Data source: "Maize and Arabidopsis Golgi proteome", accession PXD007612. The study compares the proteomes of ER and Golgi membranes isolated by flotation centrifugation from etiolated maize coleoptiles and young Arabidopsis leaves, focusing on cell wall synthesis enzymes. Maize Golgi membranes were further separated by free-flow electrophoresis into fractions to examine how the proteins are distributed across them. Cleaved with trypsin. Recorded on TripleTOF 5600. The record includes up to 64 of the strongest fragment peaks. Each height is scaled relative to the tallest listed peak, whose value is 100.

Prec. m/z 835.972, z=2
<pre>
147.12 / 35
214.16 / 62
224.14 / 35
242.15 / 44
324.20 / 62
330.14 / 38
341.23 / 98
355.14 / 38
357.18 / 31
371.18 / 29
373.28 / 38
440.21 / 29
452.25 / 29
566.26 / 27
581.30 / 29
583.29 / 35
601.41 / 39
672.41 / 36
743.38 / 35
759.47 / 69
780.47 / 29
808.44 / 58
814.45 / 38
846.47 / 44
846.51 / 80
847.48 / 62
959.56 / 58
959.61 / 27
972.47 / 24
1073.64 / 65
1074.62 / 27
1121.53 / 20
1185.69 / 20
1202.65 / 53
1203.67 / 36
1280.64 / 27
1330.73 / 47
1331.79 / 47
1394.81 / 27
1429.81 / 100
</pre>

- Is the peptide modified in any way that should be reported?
  Nope.

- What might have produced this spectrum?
  QLVQENISSALDILK
Reliability: 0.99

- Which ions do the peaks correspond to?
  147.12 (y1), 214.16 (a2), 224.14 (b2-H2O), 242.15 (b2), 324.20 (b3-NH3), 341.23 (b3), 357.18 (int. VQE), 373.28 (y3), 452.25 (b4-NH3), 581.30 (b5-NH3), 601.41 (y5), 672.41 (y6), 759.47 (y7), 808.44 (b7-NH3), 846.47 (y8), 959.56 (y9), 1073.64 (y10), 1185.69 (y11-NH3), 1202.65 (y11), 1203.67 (y11 isotope), 1280.64 (b12-H2O), 1330.73 (y12), 1429.81 (y13)

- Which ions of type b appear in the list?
  b2 and b3.

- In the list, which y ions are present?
  y1, y3, y5, y6, y7, y8, y9, y10, y11, y12 and y13.